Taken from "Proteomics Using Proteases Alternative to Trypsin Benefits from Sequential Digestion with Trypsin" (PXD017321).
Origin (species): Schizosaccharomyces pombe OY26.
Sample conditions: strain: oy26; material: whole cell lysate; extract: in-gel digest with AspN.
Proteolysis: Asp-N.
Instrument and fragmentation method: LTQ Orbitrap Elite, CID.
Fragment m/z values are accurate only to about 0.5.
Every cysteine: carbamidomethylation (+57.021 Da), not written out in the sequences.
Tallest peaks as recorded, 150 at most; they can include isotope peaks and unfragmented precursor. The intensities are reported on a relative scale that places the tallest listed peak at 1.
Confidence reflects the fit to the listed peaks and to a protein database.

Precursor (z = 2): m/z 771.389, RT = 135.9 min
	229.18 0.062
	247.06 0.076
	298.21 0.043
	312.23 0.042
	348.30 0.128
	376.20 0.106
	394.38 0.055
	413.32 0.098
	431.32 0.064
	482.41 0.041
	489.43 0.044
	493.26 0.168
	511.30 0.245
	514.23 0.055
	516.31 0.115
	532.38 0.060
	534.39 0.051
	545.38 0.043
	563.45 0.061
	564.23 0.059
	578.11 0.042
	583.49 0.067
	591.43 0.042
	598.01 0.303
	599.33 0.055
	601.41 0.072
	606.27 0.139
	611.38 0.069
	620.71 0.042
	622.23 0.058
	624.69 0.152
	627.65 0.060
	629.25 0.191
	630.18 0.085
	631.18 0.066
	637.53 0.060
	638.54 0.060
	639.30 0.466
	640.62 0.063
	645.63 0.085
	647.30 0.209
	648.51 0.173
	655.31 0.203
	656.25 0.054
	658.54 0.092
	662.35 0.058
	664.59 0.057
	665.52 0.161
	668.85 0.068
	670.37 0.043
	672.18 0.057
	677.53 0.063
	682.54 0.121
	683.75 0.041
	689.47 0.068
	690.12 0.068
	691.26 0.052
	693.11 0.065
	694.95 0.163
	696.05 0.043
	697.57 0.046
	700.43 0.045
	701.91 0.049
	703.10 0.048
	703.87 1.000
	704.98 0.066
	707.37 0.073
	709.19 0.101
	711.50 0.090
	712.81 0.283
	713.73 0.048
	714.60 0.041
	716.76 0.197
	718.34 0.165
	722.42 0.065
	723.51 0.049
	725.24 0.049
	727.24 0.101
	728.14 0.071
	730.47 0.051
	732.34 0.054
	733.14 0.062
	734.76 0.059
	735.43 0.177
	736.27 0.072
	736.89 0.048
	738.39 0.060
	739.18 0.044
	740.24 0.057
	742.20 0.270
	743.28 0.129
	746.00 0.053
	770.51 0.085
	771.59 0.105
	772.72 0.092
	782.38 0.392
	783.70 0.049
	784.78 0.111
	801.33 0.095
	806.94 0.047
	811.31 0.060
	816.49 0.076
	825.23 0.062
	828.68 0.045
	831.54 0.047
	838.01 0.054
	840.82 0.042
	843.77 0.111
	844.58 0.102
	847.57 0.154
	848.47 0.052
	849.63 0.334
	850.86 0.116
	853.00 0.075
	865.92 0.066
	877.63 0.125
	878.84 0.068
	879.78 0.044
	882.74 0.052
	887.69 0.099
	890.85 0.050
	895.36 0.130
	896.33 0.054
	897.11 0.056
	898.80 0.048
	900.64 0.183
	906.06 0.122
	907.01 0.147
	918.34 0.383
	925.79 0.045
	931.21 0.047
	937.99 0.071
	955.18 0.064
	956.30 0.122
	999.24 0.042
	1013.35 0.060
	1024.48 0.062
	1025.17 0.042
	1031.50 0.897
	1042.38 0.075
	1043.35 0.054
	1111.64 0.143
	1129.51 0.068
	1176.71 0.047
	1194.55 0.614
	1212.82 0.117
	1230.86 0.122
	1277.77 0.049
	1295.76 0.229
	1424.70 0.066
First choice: DPVTSFISALYTEV, almost certain, 99%
Chemical formula: C71H108N14O24
Theoretical neutral mass: 1540.7661 Da
Explained intensity: 28%
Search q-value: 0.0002
From protein: Eukaryotic translation initiation factor 3 subunit E (int6, O94513)
Taxon: Schizosaccharomyces pombe
Measured neutral mass: 1540.763 Da
Fragment ions: 247.06 [y2] | 312.23 [b3] | 348.30 [y3] | 413.32 [b4] | 493.26 [y4-H2O] | 511.30 [y4] | 606.27 [y5-H2O] | 629.25 [b6-H2O] | 630.18 [b6-H2O isotope] | 647.30 [b6] | 782.38 [y7] | 847.57 [b8] | 848.47 [b8 isotope] | 895.36 [y8] | 896.33 [y8 isotope] | 918.34 [b9] | 1024.48 [y9-H2O] | 1031.50 [b10] | 1111.64 [y10-H2O] | 1129.51 [y10] | 1194.55 [b11] | 1295.76 [b12] | 1424.70 [b13]